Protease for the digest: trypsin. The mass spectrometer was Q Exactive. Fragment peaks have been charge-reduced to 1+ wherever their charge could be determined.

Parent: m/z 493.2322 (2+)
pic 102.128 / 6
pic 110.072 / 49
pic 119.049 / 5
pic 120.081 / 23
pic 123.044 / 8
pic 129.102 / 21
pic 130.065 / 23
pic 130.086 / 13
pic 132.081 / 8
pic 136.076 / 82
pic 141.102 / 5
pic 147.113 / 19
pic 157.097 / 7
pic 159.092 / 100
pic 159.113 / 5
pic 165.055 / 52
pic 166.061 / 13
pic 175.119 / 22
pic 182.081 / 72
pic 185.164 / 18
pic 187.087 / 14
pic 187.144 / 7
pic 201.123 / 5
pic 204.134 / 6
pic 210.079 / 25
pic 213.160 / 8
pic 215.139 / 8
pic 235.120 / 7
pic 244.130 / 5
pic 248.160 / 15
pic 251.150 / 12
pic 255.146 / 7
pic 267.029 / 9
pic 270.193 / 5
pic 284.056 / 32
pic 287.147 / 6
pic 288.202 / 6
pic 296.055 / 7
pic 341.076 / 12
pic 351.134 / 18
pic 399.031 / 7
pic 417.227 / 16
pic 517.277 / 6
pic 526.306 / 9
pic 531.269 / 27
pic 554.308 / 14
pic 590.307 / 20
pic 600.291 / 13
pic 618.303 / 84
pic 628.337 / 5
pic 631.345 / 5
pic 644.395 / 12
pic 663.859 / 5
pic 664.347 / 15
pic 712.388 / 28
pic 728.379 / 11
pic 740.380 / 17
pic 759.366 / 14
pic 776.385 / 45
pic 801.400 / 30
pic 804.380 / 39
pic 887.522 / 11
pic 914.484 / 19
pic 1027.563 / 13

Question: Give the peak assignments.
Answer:
182.081 y1 +Y
270.193 b2 +RI
417.227 b3 +M[+15.9949]
531.269 b4 +N
618.303 b5 +S
804.380 b6 +W
600.291 b5-H2O
740.380 b6-CH4SO
590.307 a5
776.385 a6
136.076 imm. Y
159.092 imm. W

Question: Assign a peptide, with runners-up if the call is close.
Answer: RIM[+15.9949]NSWY (high)